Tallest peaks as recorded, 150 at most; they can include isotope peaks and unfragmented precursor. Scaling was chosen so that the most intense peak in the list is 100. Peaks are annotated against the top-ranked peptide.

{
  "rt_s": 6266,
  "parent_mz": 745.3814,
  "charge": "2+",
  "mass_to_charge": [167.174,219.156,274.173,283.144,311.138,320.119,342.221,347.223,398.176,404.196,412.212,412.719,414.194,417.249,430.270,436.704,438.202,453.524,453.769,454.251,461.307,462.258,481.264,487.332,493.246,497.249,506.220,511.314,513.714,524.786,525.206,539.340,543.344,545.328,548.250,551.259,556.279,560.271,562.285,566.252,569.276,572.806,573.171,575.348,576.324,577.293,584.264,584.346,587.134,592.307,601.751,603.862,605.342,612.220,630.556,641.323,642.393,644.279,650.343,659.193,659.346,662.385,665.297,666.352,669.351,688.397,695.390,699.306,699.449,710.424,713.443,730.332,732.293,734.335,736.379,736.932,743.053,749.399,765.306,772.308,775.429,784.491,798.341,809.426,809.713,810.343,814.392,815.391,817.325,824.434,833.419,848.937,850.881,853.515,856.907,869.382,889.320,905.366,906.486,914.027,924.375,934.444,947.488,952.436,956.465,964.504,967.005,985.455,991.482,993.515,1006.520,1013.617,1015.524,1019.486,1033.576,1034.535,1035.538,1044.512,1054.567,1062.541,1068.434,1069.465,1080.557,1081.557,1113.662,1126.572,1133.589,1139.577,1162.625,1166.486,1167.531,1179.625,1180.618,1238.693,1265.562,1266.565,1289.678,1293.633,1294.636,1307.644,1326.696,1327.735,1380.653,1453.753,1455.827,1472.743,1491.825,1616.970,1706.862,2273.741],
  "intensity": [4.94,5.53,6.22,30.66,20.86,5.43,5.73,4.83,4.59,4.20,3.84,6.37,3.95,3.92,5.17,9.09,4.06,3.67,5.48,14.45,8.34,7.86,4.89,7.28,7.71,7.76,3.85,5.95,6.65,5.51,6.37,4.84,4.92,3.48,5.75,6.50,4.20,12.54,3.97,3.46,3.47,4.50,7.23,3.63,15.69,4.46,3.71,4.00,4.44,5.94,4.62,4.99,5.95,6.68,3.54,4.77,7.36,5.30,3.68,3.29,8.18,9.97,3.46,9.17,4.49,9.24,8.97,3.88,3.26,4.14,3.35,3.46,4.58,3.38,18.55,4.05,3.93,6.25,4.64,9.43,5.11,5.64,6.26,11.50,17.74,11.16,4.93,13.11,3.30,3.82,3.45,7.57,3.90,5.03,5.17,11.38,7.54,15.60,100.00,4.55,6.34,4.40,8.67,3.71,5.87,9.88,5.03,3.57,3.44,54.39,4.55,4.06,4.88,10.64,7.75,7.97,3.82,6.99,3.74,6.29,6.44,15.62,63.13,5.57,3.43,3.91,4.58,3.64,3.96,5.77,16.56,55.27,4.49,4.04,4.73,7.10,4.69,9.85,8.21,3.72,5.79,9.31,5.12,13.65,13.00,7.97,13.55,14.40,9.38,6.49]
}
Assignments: 347.223 [y3+ +LSK]; 462.258 [y4+ +D]; 575.348 [y5+ +L]; 662.385 [y6+ +S]; 809.426 [y7+ +F]; 906.486 [y8+ +P]; 993.515 [y9+ +S]; 1080.557 [y10+ +S]; 1179.625 [y11+ +V]; 1326.696 [y12+ +F]; 311.138 [b2+ +YF]; 497.249 [b4+ +VS]; 584.264 [b5+ +S]; 1062.541 [y10-H2O+]; 566.252 [b5-H2O+]; 283.144 [a2+]; 556.279 [a5+]; 736.379 [precursor-H2O++]; 560.271 [int. PFSLD]; 1081.557 [y10+ M+1]; 1180.618 [y11+ M+1]
First choice: YFVSSPFSLDLSK (almost certain, 99%)
Molecular formula: C71H104N14O21
Share of listed intensity explained: 35%
Backbone bonds with an ion: 10 of 12
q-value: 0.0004
Order taken from the database: L11-K13

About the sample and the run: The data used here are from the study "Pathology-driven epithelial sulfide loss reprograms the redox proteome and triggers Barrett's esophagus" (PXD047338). The specimen is from Homo sapiens. Sample details: material: esophageal biopsy. Protein digestion was performed with trypsin. Tandem mass spectra were obtained on timsTOF Pro 2.